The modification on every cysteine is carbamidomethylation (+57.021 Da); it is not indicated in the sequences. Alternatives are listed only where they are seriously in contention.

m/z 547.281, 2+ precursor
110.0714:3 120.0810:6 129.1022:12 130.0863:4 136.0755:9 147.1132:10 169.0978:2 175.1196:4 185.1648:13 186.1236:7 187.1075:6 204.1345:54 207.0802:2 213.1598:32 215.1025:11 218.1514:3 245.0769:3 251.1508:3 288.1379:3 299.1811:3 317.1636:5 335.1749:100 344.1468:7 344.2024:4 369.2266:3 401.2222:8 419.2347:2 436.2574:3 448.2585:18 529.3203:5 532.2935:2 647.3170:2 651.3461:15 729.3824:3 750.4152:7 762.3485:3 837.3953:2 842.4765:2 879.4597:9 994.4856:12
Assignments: y1 (147.11); y2 (218.15); y4 (436.26); y6 (651.35); y7 (750.42); y8 (879.46); y9 (994.49); b2 (215.10); b3 (344.15); y1-H2O (129.10); y1-NH3 (130.09); y4-NH3 (419.23); a2 (187.11); immonium F (120.08)
Candidate: VN[+0.9840]EVSQFAAK, probability 99%
Formula: C48H76N12O17 | Species: Mus musculus | Precursor neutral mass: 1092.547 Da | Order taken from the database: S5-Q6, F7-A8

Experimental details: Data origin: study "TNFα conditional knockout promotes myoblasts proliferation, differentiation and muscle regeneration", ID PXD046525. The biological material was derived from Mus musculus. Sample details: material: primary myoblasts; genotype: floxed control (Tnf flox); time: 2 days differentiation; extract: nuclear protein fraction. The proteins had been digested by trypsin. Instrument = Orbitrap Exploris 480; fragmentation = HCD.